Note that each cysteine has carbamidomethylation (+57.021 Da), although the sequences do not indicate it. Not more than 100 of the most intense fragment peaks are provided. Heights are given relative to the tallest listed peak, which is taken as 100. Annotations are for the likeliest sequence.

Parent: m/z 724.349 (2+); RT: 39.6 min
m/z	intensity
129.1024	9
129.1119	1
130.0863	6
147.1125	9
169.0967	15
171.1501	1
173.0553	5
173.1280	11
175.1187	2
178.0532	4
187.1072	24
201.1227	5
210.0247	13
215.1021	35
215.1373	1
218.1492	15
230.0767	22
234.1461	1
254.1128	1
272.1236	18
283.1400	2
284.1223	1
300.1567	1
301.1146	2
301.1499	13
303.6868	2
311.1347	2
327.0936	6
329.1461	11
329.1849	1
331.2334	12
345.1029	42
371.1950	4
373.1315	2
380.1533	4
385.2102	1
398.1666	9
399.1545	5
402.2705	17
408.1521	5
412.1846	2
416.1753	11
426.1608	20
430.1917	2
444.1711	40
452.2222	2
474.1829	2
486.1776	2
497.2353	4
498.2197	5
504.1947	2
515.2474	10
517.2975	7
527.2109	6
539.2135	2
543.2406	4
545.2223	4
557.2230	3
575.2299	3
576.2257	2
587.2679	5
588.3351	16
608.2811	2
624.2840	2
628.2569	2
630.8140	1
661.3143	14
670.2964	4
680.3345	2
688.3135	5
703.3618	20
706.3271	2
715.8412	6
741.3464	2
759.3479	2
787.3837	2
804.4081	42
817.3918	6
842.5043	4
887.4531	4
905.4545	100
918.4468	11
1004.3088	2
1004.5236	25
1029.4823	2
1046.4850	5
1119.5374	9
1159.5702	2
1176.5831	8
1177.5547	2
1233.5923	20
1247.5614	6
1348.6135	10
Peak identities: y1-H2O (129.1024); y1-NH3 (130.0863); y1 (147.1125); internal-DG (173.0553); a2 (187.1072); y2-NH3 (201.1227); b2 (215.1021); y2 (218.1492); internal-DGG (230.0767); b3-H2O (254.1128); b3 (272.1236); internal-DAL (300.1567); a4 (301.1499); b4-H2O (311.1347); b4 (329.1461); y3 (331.2334); internal-DGGD (345.1029); internal-DADA (373.1315); y4 (402.2705); a5 (416.1753); b5-H2O (426.1608); b5 (444.1711); a6 (515.2474); y5 (517.2975); b6 (543.2406); y6 (588.3351); y7 (703.3618); p-NH3++ (715.8412); y8-NH3 (787.3837); y8 (804.4081); y9-H2O (887.4531); y9 (905.4545); y10 (1004.5236); y13 (1233.5923); y14 (1348.6135)
Candidates:
* VDGGDVTTDADALAK | 0.99
Formula: C59H98N16O26; Calculated monoisotopic mass: 1446.6838 Da; Cleavages seen: 14 of 14; Taxon: Amycolatopsis mediterranei; Measured neutral mass: 1446.683 Da; Stretches of unproven order: none

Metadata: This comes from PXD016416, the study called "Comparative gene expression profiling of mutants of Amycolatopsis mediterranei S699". This one is from Amycolatopsis mediterranei S699. Sample conditions: material: cells. Digest: trypsin. Spectrometer: Q Exactive.